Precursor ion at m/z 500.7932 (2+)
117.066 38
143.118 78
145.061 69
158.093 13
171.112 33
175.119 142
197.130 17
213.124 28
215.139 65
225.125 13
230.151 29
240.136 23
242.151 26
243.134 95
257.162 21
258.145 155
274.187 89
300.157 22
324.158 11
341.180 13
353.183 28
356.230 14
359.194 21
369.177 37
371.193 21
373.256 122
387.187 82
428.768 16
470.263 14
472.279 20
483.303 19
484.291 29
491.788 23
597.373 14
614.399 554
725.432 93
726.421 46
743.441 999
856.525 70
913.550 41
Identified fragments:
175.119	y_1 +R
274.187	y_2 +V
373.256	y_3 +V
614.399	y_5 +LQ
743.441	y_6 +E
856.525	y_7 +I
428.768	y_7 2+
913.550	y_8 +G
145.061	b_2 +SG
258.145	b_3 +I
387.187	b_4 +E
158.093	y_1-NH3
257.162	y_2-NH3
356.230	y_3-NH3
483.303	y_4-H2O
484.291	y_4-NH3
597.373	y_5-NH3
725.432	y_6-H2O
726.421	y_6-NH3
240.136	b_3-H2O
369.177	b_4-H2O
117.066	a_2
230.151	a_3
359.194	a_4
491.788	precursor-H2O 2+
143.118	internal-GI-CO
171.112	internal-GI
215.139	internal-IE-CO
225.125	internal-IE-H2O
242.151	internal-LQ
243.134	internal-IE
300.157	internal-GIE
353.183	internal-ELQ-H2O
371.193	internal-ELQ
470.263	internal-ELQV
Proposed sequence: SGIELQVVR [confident]
Mods: none
Calculated mass: 999.5713 Da
Precursor error: +0.6 ppm
Matched intensity: 97%
Bond coverage: 7 of 8
Protein's organism: Ramazzottius varieornatus
Neutral mass: 999.572 Da

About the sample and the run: Organisms in this study: Ramazzottius varieornatus and Hypsibius exemplaris. Sample conditions: material: storage cells; treatment: starved 48 h. Protease for the digest: trypsin. Run on Orbitrap Exploris 480, fragmented with HCD.